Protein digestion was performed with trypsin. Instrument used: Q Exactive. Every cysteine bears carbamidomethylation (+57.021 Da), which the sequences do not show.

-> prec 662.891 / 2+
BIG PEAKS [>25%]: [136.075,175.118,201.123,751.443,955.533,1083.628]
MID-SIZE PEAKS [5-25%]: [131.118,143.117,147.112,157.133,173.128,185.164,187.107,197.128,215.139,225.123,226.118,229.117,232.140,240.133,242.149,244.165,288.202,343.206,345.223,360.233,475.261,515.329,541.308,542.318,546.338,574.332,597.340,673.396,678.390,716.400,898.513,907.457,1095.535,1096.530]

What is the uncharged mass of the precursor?
Take the m/z, subtract 1.00728, multiply what remains by 2, and you get 1323.767 Da.

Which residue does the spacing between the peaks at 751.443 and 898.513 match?
The gap equals 147.070 and corresponds to phenylalanine (F), which has a residue mass of 147.068.

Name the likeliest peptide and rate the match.
* LQKGFPLPTPAR - firm

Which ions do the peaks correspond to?
175.118 → y1
225.123 → b2-NH3
242.149 → b2
343.206 → y3
541.308 → y5
542.318 → y10^2+
546.338 → a5
574.332 → b5
597.340 → y11-H2O^2+
751.443 → y7
898.513 → y8
955.533 → y9
1083.628 → y10

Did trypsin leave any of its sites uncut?
1 left uncut: after K3.

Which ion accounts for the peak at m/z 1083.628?
Assignment for m/z 1083.628: y10, i.e. the last 10 residues (KGFPLPTPAR), charge 1+.

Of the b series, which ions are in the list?
b2 and b5.

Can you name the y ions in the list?
y1, y3, y5, y7, y8, y9 and y10.